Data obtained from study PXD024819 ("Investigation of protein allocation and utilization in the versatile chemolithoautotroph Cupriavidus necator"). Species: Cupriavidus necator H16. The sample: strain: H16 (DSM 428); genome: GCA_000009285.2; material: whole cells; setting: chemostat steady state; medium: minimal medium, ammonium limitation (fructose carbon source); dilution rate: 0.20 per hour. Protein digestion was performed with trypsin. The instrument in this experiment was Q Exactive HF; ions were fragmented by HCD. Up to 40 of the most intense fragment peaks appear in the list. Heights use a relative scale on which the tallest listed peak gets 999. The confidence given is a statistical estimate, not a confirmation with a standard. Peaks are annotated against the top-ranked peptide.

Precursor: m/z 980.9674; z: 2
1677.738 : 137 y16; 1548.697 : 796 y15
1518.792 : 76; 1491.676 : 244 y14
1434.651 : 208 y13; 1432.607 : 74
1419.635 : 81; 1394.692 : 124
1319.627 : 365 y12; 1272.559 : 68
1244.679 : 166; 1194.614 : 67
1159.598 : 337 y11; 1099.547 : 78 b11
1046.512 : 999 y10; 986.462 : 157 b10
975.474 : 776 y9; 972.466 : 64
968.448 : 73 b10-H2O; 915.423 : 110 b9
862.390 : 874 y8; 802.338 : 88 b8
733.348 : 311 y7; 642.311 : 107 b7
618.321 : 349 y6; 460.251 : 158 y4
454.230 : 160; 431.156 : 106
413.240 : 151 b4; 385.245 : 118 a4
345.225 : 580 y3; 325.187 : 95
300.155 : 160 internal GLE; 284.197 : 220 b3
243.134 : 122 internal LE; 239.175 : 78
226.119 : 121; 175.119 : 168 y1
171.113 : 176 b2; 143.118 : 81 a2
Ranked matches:
* LGLEGGDC(cam)LAIEDSAN(deam)GLR (high)
Error: -0.3 ppm; Matched intensity: 86%; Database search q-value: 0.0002; Taxon: Cupriavidus necator; Residues whose order the peaks leave open: L1-G2, S14-A15, G17-L18